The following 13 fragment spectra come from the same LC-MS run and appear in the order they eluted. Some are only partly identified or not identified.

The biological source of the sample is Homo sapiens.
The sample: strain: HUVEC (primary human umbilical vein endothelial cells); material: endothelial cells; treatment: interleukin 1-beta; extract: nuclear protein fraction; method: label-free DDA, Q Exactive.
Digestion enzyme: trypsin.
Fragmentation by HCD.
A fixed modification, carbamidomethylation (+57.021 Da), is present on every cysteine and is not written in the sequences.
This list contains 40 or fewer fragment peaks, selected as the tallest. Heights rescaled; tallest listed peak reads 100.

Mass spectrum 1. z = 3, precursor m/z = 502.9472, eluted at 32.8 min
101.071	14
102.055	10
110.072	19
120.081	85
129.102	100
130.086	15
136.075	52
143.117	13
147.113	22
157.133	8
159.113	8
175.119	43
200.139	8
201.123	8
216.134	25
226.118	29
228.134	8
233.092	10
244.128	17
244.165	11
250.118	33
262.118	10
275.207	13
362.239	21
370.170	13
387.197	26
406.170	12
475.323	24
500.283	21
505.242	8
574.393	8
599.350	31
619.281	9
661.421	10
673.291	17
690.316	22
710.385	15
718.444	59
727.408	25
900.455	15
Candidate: DKNFNAVGSVLSKK
Probability correct: 0.99
Other contenders: -
Mods: none
Matched intensity: 57%
Source protein: Vacuolar protein sorting-associated protein 33A (VPS33A, Q96AX1)
Residues: 301-314
Neutral mass: 1505.820 Da
Order not shown by the fragments: D1-K2, N3-F4
Identified fragments:
101.071	14	?
102.055	10	?
110.072	19	?
120.081	85	imm. F
129.102	100	y1-H2O
130.086	15	y1-NH3
136.075	52	?
143.117	13	?
147.113	22	y1
157.133	8	?
159.113	8	?
175.119	43	?
200.139	8	?
201.123	8	internal LS
216.134	25	a2
226.118	29	b2-H2O
228.134	8	internal AVG
233.092	10	?
244.128	17	b2
244.165	11	?
250.118	33	?
262.118	10	internal NF
275.207	13	y2
362.239	21	y3
370.170	13	?
387.197	26	?
406.170	12	?
475.323	24	y4
500.283	21	?
505.242	8	b4
574.393	8	y5
599.350	31	?
619.281	9	b5
661.421	10	y6
673.291	17	b6-NH3
690.316	22	b6
710.385	15	?
718.444	59	y7
727.408	25	?
900.455	15	?

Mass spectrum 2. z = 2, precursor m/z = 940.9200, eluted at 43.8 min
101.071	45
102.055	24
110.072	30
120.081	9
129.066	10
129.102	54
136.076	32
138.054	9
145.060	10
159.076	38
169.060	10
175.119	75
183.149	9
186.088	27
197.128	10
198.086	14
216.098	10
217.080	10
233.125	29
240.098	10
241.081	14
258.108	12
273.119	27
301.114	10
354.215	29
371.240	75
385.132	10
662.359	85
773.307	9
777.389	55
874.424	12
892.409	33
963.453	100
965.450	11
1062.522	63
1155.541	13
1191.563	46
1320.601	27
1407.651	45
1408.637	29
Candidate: ASGQESEEVADDYQPVR at M+1
Probability correct: 0.90
Other contenders: -
Mods: none
Matched intensity: 73%
Source protein: E3 ubiquitin-protein ligase RNF168 (RNF168, Q8IYW5)
Residues: 92-108
Neutral mass: 1879.825 Da (M+1 peak)
Order not shown by the fragments: A1-S2, Q4-S6, Y13-Q14, P15-V16
Identified fragments:
101.071	45	imm. Q
102.055	24	imm. E
110.072	30	?
120.081	9	?
129.066	10	?
129.102	54	?
136.076	32	imm. Y
138.054	9	?
145.060	10	internal SG
159.076	38	b2
169.060	10	?
175.119	75	y1
183.149	9	?
186.088	27	internal GQ
197.128	10	internal PV
198.086	14	b3-H2O
216.098	10	b3
217.080	10	internal ES
233.125	29	?
240.098	10	internal QE-H2O
241.081	14	?
258.108	12	internal QE
273.119	27	internal SGQ
301.114	10	?
354.215	29	y3-NH3
371.240	75	y3
385.132	10	?
662.359	85	y5
773.307	9	?
777.389	55	y6
874.424	12	?
892.409	33	y7
963.453	100	y8
965.450	11	?
1062.522	63	y9
1155.541	13	?
1191.563	46	y10
1320.601	27	y11
1407.651	45	?
1408.637	29	?

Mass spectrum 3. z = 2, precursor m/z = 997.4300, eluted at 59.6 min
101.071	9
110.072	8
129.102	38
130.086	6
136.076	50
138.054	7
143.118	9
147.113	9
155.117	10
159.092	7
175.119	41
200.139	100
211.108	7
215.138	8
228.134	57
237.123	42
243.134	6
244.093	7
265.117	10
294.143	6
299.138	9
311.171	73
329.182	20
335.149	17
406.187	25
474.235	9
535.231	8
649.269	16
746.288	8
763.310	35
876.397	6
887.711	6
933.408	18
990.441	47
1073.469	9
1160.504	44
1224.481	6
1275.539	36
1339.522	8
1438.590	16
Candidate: NITYYDSM[+15.9949]GGINNEACR
Probability correct: 0.90
Other contenders: -
Mods: oxidation on M8
Matched intensity: 83%
Source protein: Sentrin-specific protease 1 (SENP1, Q9P0U3)
Residues: 545-561
Neutral mass: 1992.845 Da
Order not shown by the fragments: N1-I2, D6-M8
Identified fragments:
101.071	9	?
110.072	8	?
129.102	38	?
130.086	6	?
136.076	50	imm. Y
138.054	7	?
143.118	9	?
147.113	9	?
155.117	10	?
159.092	7	?
175.119	41	y1
200.139	100	a2
211.108	7	b2-NH3
215.138	8	internal IT
228.134	57	b2
237.123	42	internal TY-CO
243.134	6	?
244.093	7	internal NE
265.117	10	internal TY
294.143	6	?
299.138	9	?
311.171	73	b3-H2O
329.182	20	b3
335.149	17	y2
406.187	25	y3
474.235	9	b4-H2O
535.231	8	y4
649.269	16	y5
746.288	8	y6-NH3
763.310	35	y6
876.397	6	y7
887.711	6	?
933.408	18	y8
990.441	47	y9
1073.469	9	?
1160.504	44	y11-CH4SO
1224.481	6	?
1275.539	36	y12-CH4SO
1339.522	8	y12
1438.590	16	y13-CH4SO

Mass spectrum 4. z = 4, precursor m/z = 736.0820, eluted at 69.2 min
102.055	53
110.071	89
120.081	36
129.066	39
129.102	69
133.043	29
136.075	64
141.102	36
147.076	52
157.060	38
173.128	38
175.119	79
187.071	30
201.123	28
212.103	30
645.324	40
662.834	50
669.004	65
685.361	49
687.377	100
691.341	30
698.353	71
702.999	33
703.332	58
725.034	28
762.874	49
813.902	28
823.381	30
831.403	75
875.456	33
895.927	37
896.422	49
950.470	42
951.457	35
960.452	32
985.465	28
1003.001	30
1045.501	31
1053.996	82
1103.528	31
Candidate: SSGGGECTVSTQEHEAPGTFRVEFSER
Probability correct: 0.90
Other contenders: -
Mods: only the fixed ones
Matched intensity: 55%
Source protein: E3 ubiquitin-protein ligase DTX3L (DTX3L, Q8TDB6)
Residues: 35-61
Neutral mass: 2940.299 Da
Order not shown by the fragments: S1-T8, S10-Q12, P17-E26
Identified fragments:
102.055	53	imm. E
110.071	89	imm. H
120.081	36	imm. F
129.066	39	?
129.102	69	?
133.043	29	imm. C(cam)
136.075	64	?
141.102	36	?
147.076	52	a2
157.060	38	b2-H2O
173.128	38	internal TV-CO
175.119	79	y1
187.071	30	internal GE
201.123	28	internal TV
212.103	30	?
645.324	40	?
662.834	50	y11^2
669.004	65	?
685.361	49	?
687.377	100	?
691.341	30	?
698.353	71	y12^2
702.999	33	y18^3
703.332	58	y18^3 iso1
725.034	28	?
762.874	49	y13^2
813.902	28	?
823.381	30	?
831.403	75	y14^2
875.456	33	?
895.927	37	y15^2
896.422	49	y15^2 iso1
950.470	42	?
951.457	35	?
960.452	32	?
985.465	28	?
1003.001	30	?
1045.501	31	?
1053.996	82	y18^2
1103.528	31	y19^2

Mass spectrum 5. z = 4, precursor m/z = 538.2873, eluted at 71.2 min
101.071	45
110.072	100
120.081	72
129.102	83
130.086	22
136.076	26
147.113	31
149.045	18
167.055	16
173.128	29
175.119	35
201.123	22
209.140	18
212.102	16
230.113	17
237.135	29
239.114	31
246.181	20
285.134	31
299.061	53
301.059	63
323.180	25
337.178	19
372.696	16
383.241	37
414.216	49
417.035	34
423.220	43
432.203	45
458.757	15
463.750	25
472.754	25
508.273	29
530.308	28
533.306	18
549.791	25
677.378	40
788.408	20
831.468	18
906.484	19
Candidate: KIM[+15.9949]FHATVATQTQFFHVK
Probability correct: 0.99
Other contenders: -
Mods: oxidation on M3
Matched intensity: 73%
Source protein: Gamma-interferon-inducible protein 16 (IFI16, Q16666)
Residues: 226-243
Neutral mass: 2149.120 Da
Order not shown by the fragments: K1-H5, T10-Q11, T12-Q13
Identified fragments:
101.071	45	imm. Q
110.072	100	imm. H
120.081	72	imm. F
129.102	83	y1-H2O
130.086	22	y1-NH3
136.076	26	?
147.113	31	y1
149.045	18	?
167.055	16	?
173.128	29	internal TV-CO
175.119	35	?
201.123	22	internal TV
209.140	18	internal HV-CO
212.102	16	internal TQ-H2O
230.113	17	internal TQ
237.135	29	internal HV
239.114	31	?
246.181	20	y2
285.134	31	internal FH
299.061	53	?
301.059	63	?
323.180	25	?
337.178	19	b5^2
372.696	16	b6^2
383.241	37	y3
414.216	49	b7-H2O^2
417.035	34	?
423.220	43	b7^2
432.203	45	internal FFH
458.757	15	?
463.750	25	b8-H2O^2
472.754	25	b8^2
508.273	29	b9^2
530.308	28	y4
533.306	18	?
549.791	25	b10-H2O^2
677.378	40	y5
788.408	20	y6-NH3
831.468	18	?
906.484	19	y7

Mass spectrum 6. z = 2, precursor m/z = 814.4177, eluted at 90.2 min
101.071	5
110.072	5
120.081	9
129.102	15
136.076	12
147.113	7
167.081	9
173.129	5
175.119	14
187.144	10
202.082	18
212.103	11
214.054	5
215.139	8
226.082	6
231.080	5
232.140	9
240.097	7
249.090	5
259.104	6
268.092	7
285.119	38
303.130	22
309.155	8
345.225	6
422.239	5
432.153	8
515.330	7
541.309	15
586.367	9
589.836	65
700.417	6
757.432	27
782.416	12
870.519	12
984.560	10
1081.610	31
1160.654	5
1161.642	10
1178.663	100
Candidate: SNTM[+15.9949]PPNLGNAGLLGR
Probability correct: 0.99
Other contenders: -
Mods: oxidation on M4
Matched intensity: 79%
Source protein: SH3KBP1-binding protein 1 (SHKBP1, Q8TBC3)
Residues: 161-176
Neutral mass: 1626.821 Da
Order not shown by the fragments: S1-N2, G12-L13
Identified fragments:
101.071	5	?
110.072	5	?
120.081	9	?
129.102	15	?
136.076	12	?
147.113	7	?
167.081	9	?
173.129	5	?
175.119	14	y1
187.144	10	?
202.082	18	b2
212.103	11	internal PN
214.054	5	?
215.139	8	?
226.082	6	?
231.080	5	internal TM[+15.9949]-H2O
232.140	9	y2
240.097	7	?
249.090	5	internal TM[+15.9949]
259.104	6	?
268.092	7	?
285.119	38	b3-H2O
303.130	22	b3
309.155	8	internal PPN
345.225	6	y3
422.239	5	internal PPNL
432.153	8	b4-H2O
515.330	7	y5
541.309	15	y11^2
586.367	9	y6
589.836	65	y12^2
700.417	6	y7
757.432	27	y8
782.416	12	precursor-CH4SO^2
870.519	12	y9
984.560	10	y10
1081.610	31	y11
1160.654	5	?
1161.642	10	y12-NH3
1178.663	100	y12

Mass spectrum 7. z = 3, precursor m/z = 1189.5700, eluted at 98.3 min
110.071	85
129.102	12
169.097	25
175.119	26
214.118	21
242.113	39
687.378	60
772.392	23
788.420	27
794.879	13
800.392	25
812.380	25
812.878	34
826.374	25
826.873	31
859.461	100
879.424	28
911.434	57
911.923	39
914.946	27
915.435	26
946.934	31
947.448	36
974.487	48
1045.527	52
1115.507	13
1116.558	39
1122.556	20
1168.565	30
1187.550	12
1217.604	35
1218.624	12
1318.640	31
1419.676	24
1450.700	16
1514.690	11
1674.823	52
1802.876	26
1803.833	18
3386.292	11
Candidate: [+43.0058]-N[+0.9840]VLSDSRPAMAPGSSHLGAPASTTTAADATPSGSLAR
Probability correct: 0.90
Other contenders: -
Mods: carbamylation on the N-terminus and deamidation on N1
Matched intensity: 66%
Source protein: Coronin-1B (CORO1B, Q9BR76)
Residues: 410-446
Neutral mass: 3565.688 Da
Order not shown by the fragments: N1-M10, A11-S15, P20-T23, P31-A36
Identified fragments:
110.071	85	imm. H
129.102	12	?
169.097	25	internal PA
175.119	26	y1
214.118	21	?
242.113	39	internal PGS
687.378	60	y7
772.392	23	?
788.420	27	y8
794.879	13	?
800.392	25	?
812.380	25	?
812.878	34	?
826.374	25	b16^2
826.873	31	b16^2 iso1
859.461	100	y9
879.424	28	?
911.434	57	b18^2
911.923	39	?
914.946	27	?
915.435	26	?
946.934	31	b19^2
947.448	36	?
974.487	48	y10
1045.527	52	y11
1115.507	13	b10
1116.558	39	y12
1122.556	20	?
1168.565	30	?
1187.550	12	?
1217.604	35	y13
1218.624	12	?
1318.640	31	y14
1419.676	24	?
1450.700	16	?
1514.690	11	b15
1674.823	52	y18
1802.876	26	y20
1803.833	18	b18-H2O
3386.292	11	?

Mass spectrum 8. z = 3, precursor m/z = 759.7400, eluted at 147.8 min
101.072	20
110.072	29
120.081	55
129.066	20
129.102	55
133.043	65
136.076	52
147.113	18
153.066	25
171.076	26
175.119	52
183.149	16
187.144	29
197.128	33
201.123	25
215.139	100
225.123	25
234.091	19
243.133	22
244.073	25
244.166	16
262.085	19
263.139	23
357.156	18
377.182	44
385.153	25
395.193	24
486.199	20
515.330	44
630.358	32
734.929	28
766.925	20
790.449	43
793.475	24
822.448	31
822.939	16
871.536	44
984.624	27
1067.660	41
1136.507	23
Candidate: EICTIQSSGGIM[+15.9949]LLKDQVLR
Probability correct: 0.90
Other contenders: -
Mods: oxidation on M12
Matched intensity: 47%
Source protein: Exosome complex component RRP45 (EXOSC9, Q06265)
Residues: 230-249
Neutral mass: 2276.198 Da
Order not shown by the fragments: E1-I2, C3-Q6, S7-M12, L14-K15, Q17-L19
Identified fragments:
101.072	20	imm. Q
110.072	29	?
120.081	55	?
129.066	20	?
129.102	55	?
133.043	65	imm. C(cam)
136.076	52	?
147.113	18	?
153.066	25	?
171.076	26	?
175.119	52	y1
183.149	16	?
187.144	29	?
197.128	33	?
201.123	25	?
215.139	100	a2
225.123	25	b2-H2O
234.091	19	?
243.133	22	b2
244.073	25	?
244.166	16	?
262.085	19	?
263.139	23	?
357.156	18	?
377.182	44	?
385.153	25	b3-H2O
395.193	24	?
486.199	20	b4-H2O
515.330	44	y4
630.358	32	y5
734.929	28	y14-CH4SO^2
766.925	20	y14^2
790.449	43	?
793.475	24	?
822.448	31	y15-NH3^2
822.939	16	?
871.536	44	y7
984.624	27	y8
1067.660	41	y9-CH4SO
1136.507	23	?

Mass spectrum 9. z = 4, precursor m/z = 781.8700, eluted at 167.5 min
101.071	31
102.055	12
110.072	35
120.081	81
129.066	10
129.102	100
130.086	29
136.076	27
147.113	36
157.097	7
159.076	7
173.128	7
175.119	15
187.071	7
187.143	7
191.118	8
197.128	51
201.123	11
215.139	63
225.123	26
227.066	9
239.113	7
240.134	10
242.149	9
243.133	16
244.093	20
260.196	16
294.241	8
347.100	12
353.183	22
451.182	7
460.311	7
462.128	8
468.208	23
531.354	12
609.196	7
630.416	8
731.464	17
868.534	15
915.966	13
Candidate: ELQDAFDCGEKPSFDSNTDVHTVASLLK at M+1
Probability correct: 0.90
Other contenders: -
Mods: only the fixed ones
Matched intensity: 81%
Source protein: Rho GTPase-activating protein 24 (ARHGAP24, Q8N264)
Residues: 185-212
Neutral mass: 3123.451 Da (M+1 peak)
Order not shown by the fragments: E1-L2, Q3-K11, P12-V20
Identified fragments:
101.071	31	imm. Q
102.055	12	a1
110.072	35	imm. H
120.081	81	imm. F
129.066	10	?
129.102	100	y1-H2O
130.086	29	y1-NH3
136.076	27	?
147.113	36	y1
157.097	7	?
159.076	7	internal AS
173.128	7	internal TV-CO
175.119	15	?
187.071	7	internal DA
187.143	7	y3^2
191.118	8	?
197.128	51	?
201.123	11	internal TV
215.139	63	a2
225.123	26	b2-H2O
227.066	9	?
239.113	7	internal HT
240.134	10	?
242.149	9	internal LQ
243.133	16	b2
244.093	20	internal QD
260.196	16	y2
294.241	8	?
347.100	12	internal CGE
353.183	22	b3-H2O
451.182	7	?
460.311	7	y4
462.128	8	internal DCGE
468.208	23	b4-H2O
531.354	12	y5
609.196	7	?
630.416	8	y6
731.464	17	y7
868.534	15	y8
915.966	13	y17^2

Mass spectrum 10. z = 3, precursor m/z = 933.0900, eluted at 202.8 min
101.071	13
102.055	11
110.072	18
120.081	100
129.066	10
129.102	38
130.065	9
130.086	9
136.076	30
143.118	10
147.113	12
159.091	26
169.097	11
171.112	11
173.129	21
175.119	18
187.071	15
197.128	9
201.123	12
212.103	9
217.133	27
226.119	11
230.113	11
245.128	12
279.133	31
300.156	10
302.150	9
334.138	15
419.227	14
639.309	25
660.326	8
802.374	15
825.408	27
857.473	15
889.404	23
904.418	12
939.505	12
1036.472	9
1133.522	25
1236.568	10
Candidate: IGWSLDSCSTQLGEEPFSYGYGGTGK at M+1
Probability correct: 0.90
Other contenders: -
Mods: only the fixed ones
Matched intensity: 68%
Source protein: Heterogeneous nuclear ribonucleoprotein U-like protein 1 (HNRNPUL1, Q9BUJ2)
Residues: 284-309
Neutral mass: 2796.248 Da (M+1 peak)
Order not shown by the fragments: I1-G2, W3-E15, G20-Y21, G22-G25
Identified fragments:
101.071	13	imm. Q
102.055	11	imm. E
110.072	18	?
120.081	100	imm. F
129.066	10	?
129.102	38	y1-H2O
130.065	9	?
130.086	9	y1-NH3
136.076	30	imm. Y
143.118	10	a2
147.113	12	y1
159.091	26	imm. W
169.097	11	?
171.112	11	b2
173.129	21	internal SL-CO
175.119	18	?
187.071	15	internal GE
197.128	9	?
201.123	12	internal SL
212.103	9	internal TQ-H2O
217.133	27	internal PF-CO
226.119	11	?
230.113	11	internal TQ
245.128	12	internal PF
279.133	31	?
300.156	10	internal LGE
302.150	9	?
334.138	15	?
419.227	14	y5
639.309	25	y7
660.326	8	?
802.374	15	y8
825.408	27	?
857.473	15	?
889.404	23	y9
904.418	12	?
939.505	12	?
1036.472	9	y10
1133.522	25	y11
1236.568	10	?

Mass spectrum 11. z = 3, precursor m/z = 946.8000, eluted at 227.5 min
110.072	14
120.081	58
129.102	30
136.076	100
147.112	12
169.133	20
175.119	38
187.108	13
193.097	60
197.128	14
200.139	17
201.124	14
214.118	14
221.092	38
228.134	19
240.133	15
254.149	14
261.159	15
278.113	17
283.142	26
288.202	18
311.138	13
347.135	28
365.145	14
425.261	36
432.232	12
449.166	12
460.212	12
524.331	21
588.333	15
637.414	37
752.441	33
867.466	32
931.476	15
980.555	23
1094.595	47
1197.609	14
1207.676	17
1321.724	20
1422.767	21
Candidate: GYGSIYFEGDVN[+0.9840]LTNLNLDDIVHIR
Probability correct: 0.90
Other contenders: GYGSIYFEGDVNLTNLNLDDIVHIR at M+1, probability 0.10
Either deamidation, or the instrument picked a heavier isotope.
Mods: deamidation on N12
Matched intensity: 78%
Source protein: Nuclear pore complex protein Nup98-Nup96 (NUP98, P52948)
Residues: 771-795
Neutral mass: 2837.378 Da
Order not shown by the fragments: G1-Y2, I5-L13
Identified fragments (best match):
110.072	14	imm. H
120.081	58	imm. F
129.102	30	?
136.076	100	imm. Y
147.112	12	?
169.133	20	?
175.119	38	y1
187.108	13	?
193.097	60	a2
197.128	14	?
200.139	17	internal NL-CO
201.124	14	internal SI
214.118	14	?
221.092	38	b2
228.134	19	internal NL
240.133	15	?
254.149	14	?
261.159	15	?
278.113	17	b3
283.142	26	internal YF-CO
288.202	18	y2
311.138	13	internal YF
347.135	28	b4-H2O
365.145	14	b4
425.261	36	y3
432.232	12	?
449.166	12	internal FEGD
460.212	12	?
524.331	21	y4
588.333	15	?
637.414	37	y5
752.441	33	y6
867.466	32	y7
931.476	15	?
980.555	23	y8
1094.595	47	y9
1197.609	14	?
1207.676	17	y10
1321.724	20	y11
1422.767	21	y12

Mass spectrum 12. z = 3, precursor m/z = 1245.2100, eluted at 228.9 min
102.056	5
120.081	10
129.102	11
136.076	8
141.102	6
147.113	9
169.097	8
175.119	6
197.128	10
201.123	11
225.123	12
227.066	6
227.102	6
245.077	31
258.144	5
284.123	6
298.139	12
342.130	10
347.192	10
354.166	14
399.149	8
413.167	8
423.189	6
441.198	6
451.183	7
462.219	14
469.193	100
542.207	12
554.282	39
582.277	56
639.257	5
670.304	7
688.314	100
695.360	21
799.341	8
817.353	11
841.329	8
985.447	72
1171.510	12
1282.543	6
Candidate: QLEDILSTYCVDNNQGGPGEDGAQGEPAEPEDAEK at M+1
Probability correct: 0.45
Other contenders: Q[+0.9840]LEDILSTYCVDNNQGGPGEDGAQGEPAEPEDAEK, probability 0.10
Either deamidation, or the instrument picked a heavier isotope.
Neutral mass: 3732.608 Da (M+1 peak)
Identified fragments (best match):
102.056	5	imm. E
120.081	10	?
129.102	11	y1-H2O
136.076	8	imm. Y
141.102	6	internal PA-CO
147.113	9	y1
169.097	8	internal PA
175.119	6	?
197.128	10	?
201.123	11	internal LS
225.123	12	b2-NH3
227.066	6	internal ED-H2O
227.102	6	internal EP
245.077	31	internal ED
258.144	5	y2-H2O
284.123	6	internal PGE
298.139	12	internal EPA
342.130	10	internal PED
347.192	10	y3
354.166	14	b3-NH3
399.149	8	internal PGED
413.167	8	internal PEDA
423.189	6	?
441.198	6	?
451.183	7	?
462.219	14	y4
469.193	100	b4-NH3
542.207	12	internal PEDAE
554.282	39	?
582.277	56	b5-NH3
639.257	5	internal PAEPED
670.304	7	y6-H2O
688.314	100	y6
695.360	21	b6-NH3
799.341	8	y7-H2O
817.353	11	y7
841.329	8	?
985.447	72	y9
1171.510	12	y11
1282.543	6	y12-NH3

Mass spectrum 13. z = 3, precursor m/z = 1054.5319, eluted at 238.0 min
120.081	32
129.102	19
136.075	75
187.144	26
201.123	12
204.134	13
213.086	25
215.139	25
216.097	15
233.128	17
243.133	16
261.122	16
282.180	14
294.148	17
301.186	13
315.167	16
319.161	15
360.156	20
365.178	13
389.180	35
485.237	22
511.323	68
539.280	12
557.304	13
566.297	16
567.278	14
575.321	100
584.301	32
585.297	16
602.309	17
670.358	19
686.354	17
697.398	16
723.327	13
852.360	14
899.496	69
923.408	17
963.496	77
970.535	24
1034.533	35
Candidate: SSLNTVIFTEPDFSYLEALAPYQPLAM[+15.9949]K
Probability correct: 0.60
Other contenders: -
Neutral mass: 3160.574 Da
Identified fragments:
120.081	32	imm. F
129.102	19	y1-H2O
136.075	75	imm. Y
187.144	26	?
201.123	12	internal SL
204.134	13	?
213.086	25	internal PD
215.139	25	internal LE-CO
216.097	15	internal NT
233.128	17	internal PY-CO
243.133	16	internal LE
261.122	16	internal PY
282.180	14	internal LAP
294.148	17	y2
301.186	13	y3-CH4SO
315.167	16	internal SLN
319.161	15	?
360.156	20	internal PDF
365.178	13	y3
389.180	35	internal PYQ
485.237	22	b5-H2O
511.323	68	y5-CH4SO
539.280	12	?
557.304	13	?
566.297	16	?
567.278	14	?
575.321	100	y5
584.301	32	b6-H2O
585.297	16	b6-NH3
602.309	17	b6
670.358	19	?
686.354	17	y6-NH3
697.398	16	b7-H2O
723.327	13	internal PDFSYL
852.360	14	?
899.496	69	y8-CH4SO
923.408	17	?
963.496	77	b9
970.535	24	y9-CH4SO
1034.533	35	y9